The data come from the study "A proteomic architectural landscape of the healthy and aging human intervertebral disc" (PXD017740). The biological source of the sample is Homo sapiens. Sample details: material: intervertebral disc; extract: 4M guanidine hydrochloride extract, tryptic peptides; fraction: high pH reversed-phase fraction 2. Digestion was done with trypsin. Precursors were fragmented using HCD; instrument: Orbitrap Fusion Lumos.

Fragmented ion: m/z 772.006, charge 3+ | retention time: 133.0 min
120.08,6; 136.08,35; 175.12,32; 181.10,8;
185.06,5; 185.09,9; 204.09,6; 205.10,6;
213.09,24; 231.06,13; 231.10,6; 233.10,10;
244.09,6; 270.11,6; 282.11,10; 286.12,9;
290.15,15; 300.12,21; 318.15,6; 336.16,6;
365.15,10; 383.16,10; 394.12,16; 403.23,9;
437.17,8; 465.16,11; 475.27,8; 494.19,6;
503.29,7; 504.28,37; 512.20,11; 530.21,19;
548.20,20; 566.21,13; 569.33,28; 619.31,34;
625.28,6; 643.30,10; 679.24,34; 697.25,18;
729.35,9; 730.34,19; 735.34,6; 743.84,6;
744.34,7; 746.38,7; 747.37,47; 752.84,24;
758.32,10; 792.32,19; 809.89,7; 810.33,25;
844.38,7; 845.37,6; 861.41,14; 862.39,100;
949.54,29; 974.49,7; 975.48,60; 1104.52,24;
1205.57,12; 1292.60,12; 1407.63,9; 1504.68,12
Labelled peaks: y(1) (175.12) | y(2) (290.15) | y(3) (403.23) | y(4) (504.28) | y(5) (619.31) | y(6) (747.37) | y(7) (862.39) | y(8) (975.48) | y(9) (1104.52) | y(10) (1205.57) | y(11) (1292.60) | y(12) (1407.63) | y(13) (1504.68) | y(13)^2 (752.84) | b(2) (231.06) | b(3) (394.12) | b(4) (465.16) | b(5) (566.21) | b(6) (697.25) | b(7) (810.33) | y(6)-18 (729.35) | y(6)-17 (730.34) | y(7)-18 (844.38) | y(7)-17 (845.37) | y(13)-18^2 (743.84) | y(13)-17^2 (744.34) | b(5)-18 (548.20) | b(6)-18 (679.24) | b(7)-18 (792.32) | a(4) (437.17) | internal PD-28 (185.09) | internal TM-28 (205.10) | internal PD (213.09) | internal TE (231.10) | internal TM (233.10) | internal DQ (244.09) | internal PDS-18 (282.11) | internal PDS (300.12) | internal YAT-18 (318.15) | internal YAT (336.16) | internal PDSTE (530.21) | internal PDSTEI (643.30) | immonium Y (136.08)
Top candidate: N[+0.9840]DYATMLPDSTEIDQDTIN[+0.9840]R
Probability correct: 0.98
Runners-up: none found
Calculated monoisotopic mass: 2312.9955 Da
Matched intensity: 80%